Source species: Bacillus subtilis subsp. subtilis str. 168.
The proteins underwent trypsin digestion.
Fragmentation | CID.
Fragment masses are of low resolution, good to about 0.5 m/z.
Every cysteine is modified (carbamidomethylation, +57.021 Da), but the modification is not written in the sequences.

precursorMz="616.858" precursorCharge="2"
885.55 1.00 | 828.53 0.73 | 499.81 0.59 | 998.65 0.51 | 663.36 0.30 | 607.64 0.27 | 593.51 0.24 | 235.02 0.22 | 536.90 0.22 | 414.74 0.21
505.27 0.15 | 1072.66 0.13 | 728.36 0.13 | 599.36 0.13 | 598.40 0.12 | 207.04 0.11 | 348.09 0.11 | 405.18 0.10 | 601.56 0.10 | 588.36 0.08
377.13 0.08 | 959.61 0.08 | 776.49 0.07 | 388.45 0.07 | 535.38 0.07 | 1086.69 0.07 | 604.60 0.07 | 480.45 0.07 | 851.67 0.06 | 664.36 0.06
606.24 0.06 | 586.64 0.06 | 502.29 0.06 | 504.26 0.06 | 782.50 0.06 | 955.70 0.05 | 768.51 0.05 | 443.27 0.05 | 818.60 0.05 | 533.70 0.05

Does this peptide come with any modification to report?
Negative.

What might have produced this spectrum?
YALGPLLNIMK 0.99

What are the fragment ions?
- a2, 207.04
- b2, 235.02
- b3, 348.09
- a4, 377.13
- b4, 405.18
- y7(2+), 414.74
- y8(2+), 443.27
- y9(2+), 499.81
- b5, 502.29
- y4, 505.27
- y10(2+), 535.38
- p-18(2+), 607.64
- b7, 728.36
- y7, 828.53
- y8, 885.55
- b9, 955.70
- y9, 998.65
- b10, 1086.69